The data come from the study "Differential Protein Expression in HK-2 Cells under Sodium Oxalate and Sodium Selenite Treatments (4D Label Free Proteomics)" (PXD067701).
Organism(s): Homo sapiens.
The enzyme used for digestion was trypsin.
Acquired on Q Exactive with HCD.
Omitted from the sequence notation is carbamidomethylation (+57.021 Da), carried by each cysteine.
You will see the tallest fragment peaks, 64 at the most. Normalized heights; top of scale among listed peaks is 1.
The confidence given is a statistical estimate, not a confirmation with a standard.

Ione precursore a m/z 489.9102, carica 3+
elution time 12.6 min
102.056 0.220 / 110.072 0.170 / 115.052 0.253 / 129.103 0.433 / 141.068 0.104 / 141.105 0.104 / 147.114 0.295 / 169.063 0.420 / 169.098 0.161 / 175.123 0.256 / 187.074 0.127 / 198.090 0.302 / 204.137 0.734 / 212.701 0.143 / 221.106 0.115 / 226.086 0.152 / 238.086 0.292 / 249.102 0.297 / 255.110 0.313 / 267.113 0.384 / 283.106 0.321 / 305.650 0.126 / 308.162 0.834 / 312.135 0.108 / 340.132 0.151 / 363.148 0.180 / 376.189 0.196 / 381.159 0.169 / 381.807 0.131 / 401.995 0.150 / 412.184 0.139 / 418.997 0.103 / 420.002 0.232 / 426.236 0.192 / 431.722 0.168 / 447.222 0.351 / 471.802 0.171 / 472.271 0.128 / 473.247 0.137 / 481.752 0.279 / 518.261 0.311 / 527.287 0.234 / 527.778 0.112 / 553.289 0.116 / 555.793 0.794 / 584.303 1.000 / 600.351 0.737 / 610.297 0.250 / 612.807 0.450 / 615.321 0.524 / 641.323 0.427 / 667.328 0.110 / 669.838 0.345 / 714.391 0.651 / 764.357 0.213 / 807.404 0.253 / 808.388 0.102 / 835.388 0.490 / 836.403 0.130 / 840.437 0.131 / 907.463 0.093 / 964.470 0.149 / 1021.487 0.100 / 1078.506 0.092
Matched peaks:
mz,ion
102.056,a(1)
115.052,internal GG
129.103,y(1)-H2O
141.105,internal AP-CO
147.114,y(1)
169.063,b(2)-H2O
169.098,internal AP
187.074,b(2)
204.137,y(2)
226.086,b(3)-H2O
283.106,b(4)-H2O
308.162,y(7)(2+)
340.132,b(5)-H2O
376.189,y(4)
412.184,internal PAAGD
447.222,y(5)
518.261,y(6)
527.287,y(12)(2+)
555.793,y(13)(2+)
584.303,y(14)(2+)
612.807,y(15)(2+)
615.321,y(7)
641.323,y(16)(2+)
669.838,y(17)(2+)
764.357,b(10)-H2O
835.388,b(11)-H2O
840.437,y(10)
1021.487,b(13)
Likeliest peptide: EGGGGGGRPGAPAAGDGK - very strong
Calculated mass: 1466.6862 Da; Share of listed intensity explained: 57%; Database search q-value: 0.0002; Source protein: Heterogeneous nuclear ribonucleoprotein U (HNRNPU, Q00839); Position in protein: 217-234